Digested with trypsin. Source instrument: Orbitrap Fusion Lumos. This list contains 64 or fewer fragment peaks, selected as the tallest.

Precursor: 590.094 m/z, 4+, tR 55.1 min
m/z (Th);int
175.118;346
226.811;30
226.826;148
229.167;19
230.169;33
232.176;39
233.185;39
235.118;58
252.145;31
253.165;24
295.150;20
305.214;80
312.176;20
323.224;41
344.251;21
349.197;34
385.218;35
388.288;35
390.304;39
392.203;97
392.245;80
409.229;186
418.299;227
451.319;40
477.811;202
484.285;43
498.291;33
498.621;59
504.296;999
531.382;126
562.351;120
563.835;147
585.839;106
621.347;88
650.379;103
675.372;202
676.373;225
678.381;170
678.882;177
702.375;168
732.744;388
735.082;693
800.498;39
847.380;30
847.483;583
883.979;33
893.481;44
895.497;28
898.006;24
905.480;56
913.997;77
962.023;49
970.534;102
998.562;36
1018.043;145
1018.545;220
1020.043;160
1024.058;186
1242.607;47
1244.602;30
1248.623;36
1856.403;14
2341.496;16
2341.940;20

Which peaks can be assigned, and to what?
175.118 is y1, 235.118 is internal PH, 295.150 is y2-NH3, 305.214 is whole tag, 312.176 is y2, 385.218 is internal DLR, 390.304 is a1, 392.203 is y3-NH3, 409.229 is y3, 418.299 is b1, 477.811 is y5++, 504.296 is y10+++, 531.382 is b2, 563.835 is y7++, 585.839 is parent-NH3++++, 621.347 is y8++, 650.379 is b12+++, 702.375 is b10++, 847.483 is b5, 905.480 is y13-NH3++, 913.997 is y13++, 962.023 is y14-NH3++, 970.534 is y14++

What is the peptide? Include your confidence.
(+304.21)-LISNDLRDGDK(+304.21)LPHR
Conf.: confident, 99%
Other candidates: n/a

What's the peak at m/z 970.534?
m/z 970.534 is y14++: the last 14 residues (ISNDLRDGDKLPHR), charge 2+.

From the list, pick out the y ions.
y1, y2, y3, y5, y7, y8, y10, y13 and y14.

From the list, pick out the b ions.
b1, b2, b5, b10 and b12.

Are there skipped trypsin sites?
It contains 2, located after R7 and K11.